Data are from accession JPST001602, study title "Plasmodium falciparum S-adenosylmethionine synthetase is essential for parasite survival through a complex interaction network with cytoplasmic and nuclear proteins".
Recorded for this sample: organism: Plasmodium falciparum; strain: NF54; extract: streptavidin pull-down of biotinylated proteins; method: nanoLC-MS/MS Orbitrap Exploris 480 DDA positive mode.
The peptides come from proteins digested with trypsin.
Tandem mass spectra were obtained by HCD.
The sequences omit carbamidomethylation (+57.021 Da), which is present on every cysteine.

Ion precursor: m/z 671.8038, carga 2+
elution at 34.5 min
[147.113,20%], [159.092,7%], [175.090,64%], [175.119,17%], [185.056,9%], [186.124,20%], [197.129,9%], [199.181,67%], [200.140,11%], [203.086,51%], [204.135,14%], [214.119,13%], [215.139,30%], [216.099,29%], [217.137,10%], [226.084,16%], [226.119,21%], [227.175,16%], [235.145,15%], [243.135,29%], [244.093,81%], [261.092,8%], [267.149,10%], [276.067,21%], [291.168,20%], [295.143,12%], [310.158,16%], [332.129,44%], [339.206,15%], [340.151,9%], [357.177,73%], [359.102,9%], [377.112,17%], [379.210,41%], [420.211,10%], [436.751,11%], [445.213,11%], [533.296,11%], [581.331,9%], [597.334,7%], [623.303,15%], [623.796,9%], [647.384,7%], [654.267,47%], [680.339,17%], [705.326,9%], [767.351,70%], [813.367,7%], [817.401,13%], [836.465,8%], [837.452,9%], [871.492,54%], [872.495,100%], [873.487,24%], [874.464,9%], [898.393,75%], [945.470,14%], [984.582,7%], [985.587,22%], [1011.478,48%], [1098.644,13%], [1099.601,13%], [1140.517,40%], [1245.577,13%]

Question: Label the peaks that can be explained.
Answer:
y1 175.119
y3 379.210
y5 654.267
y6 767.351
y7 898.393
y8 1011.478
y9 1140.517
b2 203.086
b3 332.129
b4 445.213
a2 175.090

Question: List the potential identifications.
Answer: AMELMLCDGFR, probability 99%
Looks chimeric with: NELLPQILESGK [z=2] - y1 147.113, y2 204.135, b2 244.093, y3 291.168, b3 357.177, y4 420.211, y5 533.296, y8 871.492